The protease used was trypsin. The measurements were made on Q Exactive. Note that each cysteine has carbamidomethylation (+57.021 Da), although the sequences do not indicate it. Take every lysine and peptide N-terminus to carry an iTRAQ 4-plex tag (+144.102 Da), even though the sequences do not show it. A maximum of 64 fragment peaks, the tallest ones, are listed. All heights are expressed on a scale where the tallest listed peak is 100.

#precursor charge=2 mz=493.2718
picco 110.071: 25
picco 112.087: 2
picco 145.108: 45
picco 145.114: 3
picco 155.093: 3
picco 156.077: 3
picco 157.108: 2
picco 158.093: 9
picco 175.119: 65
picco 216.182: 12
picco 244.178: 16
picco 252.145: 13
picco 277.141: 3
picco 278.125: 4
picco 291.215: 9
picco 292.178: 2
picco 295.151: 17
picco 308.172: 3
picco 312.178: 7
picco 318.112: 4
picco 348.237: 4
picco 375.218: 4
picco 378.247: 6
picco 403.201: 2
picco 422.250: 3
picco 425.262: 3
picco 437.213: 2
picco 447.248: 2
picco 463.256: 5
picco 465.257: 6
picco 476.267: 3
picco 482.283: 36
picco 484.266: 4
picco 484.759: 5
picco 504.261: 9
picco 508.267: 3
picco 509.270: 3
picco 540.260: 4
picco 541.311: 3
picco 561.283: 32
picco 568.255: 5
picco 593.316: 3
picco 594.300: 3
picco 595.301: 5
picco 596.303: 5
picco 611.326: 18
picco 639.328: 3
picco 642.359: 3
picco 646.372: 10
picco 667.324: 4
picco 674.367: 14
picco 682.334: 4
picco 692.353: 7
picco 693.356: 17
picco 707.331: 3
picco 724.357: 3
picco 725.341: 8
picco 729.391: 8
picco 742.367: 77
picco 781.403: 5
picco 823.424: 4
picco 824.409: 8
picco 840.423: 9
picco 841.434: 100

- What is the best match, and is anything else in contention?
  VMEGLHR
Estimated probability: 99%

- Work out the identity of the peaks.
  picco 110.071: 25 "imm H"
picco 112.087: 2 "imm R-17"
picco 145.108: 45 "intact tag"
picco 145.114: 3 "?"
picco 155.093: 3 "?"
picco 156.077: 3 "?"
picco 157.108: 2 "y(1)-18"
picco 158.093: 9 "y(1)-17"
picco 175.119: 65 "y(1)"
picco 216.182: 12 "a(1)"
picco 244.178: 16 "b(1)"
picco 252.145: 13 "?"
picco 277.141: 3 "?"
picco 278.125: 4 "?"
picco 291.215: 9 "?"
picco 292.178: 2 "?"
picco 295.151: 17 "y(2)-17"
picco 308.172: 3 "internal GLH"
picco 312.178: 7 "y(2)"
picco 318.112: 4 "internal MEG"
picco 348.237: 4 "?"
picco 375.218: 4 "b(2)"
picco 378.247: 6 "?"
picco 403.201: 2 "?"
picco 422.250: 3 "?"
picco 425.262: 3 "y(3)"
picco 437.213: 2 "internal EGLH"
picco 447.248: 2 "?"
picco 463.256: 5 "?"
picco 465.257: 6 "y(4)-17"
picco 476.267: 3 "a(3)"
picco 482.283: 36 "y(4)"
picco 484.266: 4 "prec-18(2+)"
picco 484.759: 5 "prec-17(2+)"
picco 504.261: 9 "b(3)"
picco 508.267: 3 "?"
picco 509.270: 3 "?"
picco 540.260: 4 "?"
picco 541.311: 3 "?"
picco 561.283: 32 "b(4)"
picco 568.255: 5 "?"
picco 593.316: 3 "y(5)-18"
picco 594.300: 3 "y(5)-17"
picco 595.301: 5 "?"
picco 596.303: 5 "?"
picco 611.326: 18 "y(5)"
picco 639.328: 3 "?"
picco 642.359: 3 "?"
picco 646.372: 10 "a(5)"
picco 667.324: 4 "?"
picco 674.367: 14 "b(5)"
picco 682.334: 4 "?"
picco 692.353: 7 "?"
picco 693.356: 17 "?"
picco 707.331: 3 "?"
picco 724.357: 3 "y(6)-18"
picco 725.341: 8 "y(6)-17"
picco 729.391: 8 "?"
picco 742.367: 77 "y(6)"
picco 781.403: 5 "?"
picco 823.424: 4 "?"
picco 824.409: 8 "?"
picco 840.423: 9 "?"
picco 841.434: 100 "?"

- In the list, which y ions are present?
  y1, y2, y3, y4, y5 and y6.

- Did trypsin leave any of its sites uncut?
  Missed sites: 0.

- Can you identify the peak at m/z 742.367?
  m/z 742.367, ion y(6), the last 6 residues (MEGLHR), charge 1+.